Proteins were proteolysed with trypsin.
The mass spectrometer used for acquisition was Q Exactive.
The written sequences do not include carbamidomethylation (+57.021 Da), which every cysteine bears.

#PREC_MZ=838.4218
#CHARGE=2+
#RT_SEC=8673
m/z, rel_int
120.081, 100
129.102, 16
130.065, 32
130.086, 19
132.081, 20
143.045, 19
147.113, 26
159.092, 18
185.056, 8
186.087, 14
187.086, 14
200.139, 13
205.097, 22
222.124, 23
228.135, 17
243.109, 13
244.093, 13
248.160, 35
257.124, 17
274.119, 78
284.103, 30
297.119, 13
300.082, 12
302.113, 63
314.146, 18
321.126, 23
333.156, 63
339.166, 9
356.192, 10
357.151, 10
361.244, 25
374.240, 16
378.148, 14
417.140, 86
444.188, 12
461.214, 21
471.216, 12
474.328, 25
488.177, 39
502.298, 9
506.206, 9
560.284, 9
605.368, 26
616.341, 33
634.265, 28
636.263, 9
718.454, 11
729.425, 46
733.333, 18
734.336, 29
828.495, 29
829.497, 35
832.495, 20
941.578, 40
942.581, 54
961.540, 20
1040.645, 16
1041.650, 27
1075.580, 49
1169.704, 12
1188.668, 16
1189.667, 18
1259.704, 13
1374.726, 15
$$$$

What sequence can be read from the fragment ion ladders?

The precursor m/z of 838.4218 at charge 2+ translates to a neutral mass of 1674.829 Da.

y-ion ladder, read starting at the C-terminus, from H2O plus a proton (19.018):
y1 147.113: +128.095 = K
y2 248.160: +101.047 = T
y3 361.244: +113.084 = L/I
y4 474.328: +113.084 = L/I
y5 605.368: +131.040 = M
y6 718.454: +113.086 = L/I
y7 832.495: +114.041 = N
y8 961.540: +129.045 = E
y9 1075.580: +114.040 = N
y10 1188.668: +113.088 = L/I
y11 1259.704: +71.036 = A
y12 1374.726: +115.022 = D
From the final y ion to the whole peptide (MH+): 301.11 = a mass that would fit D + W

b series read N-terminus first; origin at a proton (1.007):
b2 302.113: +301.106 = a mass that would fit D + W
b3 417.140: +115.027 = D
b4 488.177: +71.037 = A

The steps fix [301.106]DALNENLMLLTK, where a mass stands for residues that they leave open. I and L are not distinguished.

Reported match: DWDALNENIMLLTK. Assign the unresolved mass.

301.106 Da is DW, whose residues add up to 301.106.
Calculated mass 1674.829 Da; observed 1674.829 Da.

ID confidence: secure, 99%
Annotation: 129.102 y1-H2O | 130.086 y1-NH3 | 147.113 y1 | 159.092 imm. W | 248.160 y2 | 274.119 a2 | 284.103 b2-H2O | 302.113 b2 | 361.244 y3 | 417.140 b3 | 474.328 y4 | 488.177 b4 | 605.368 y5 | 718.454 y6 | 832.495 y7 | 961.540 y8 | 1075.580 y9 | 1188.668 y10 | 1189.667 y10 isotope | 1259.704 y11 | 1374.726 y12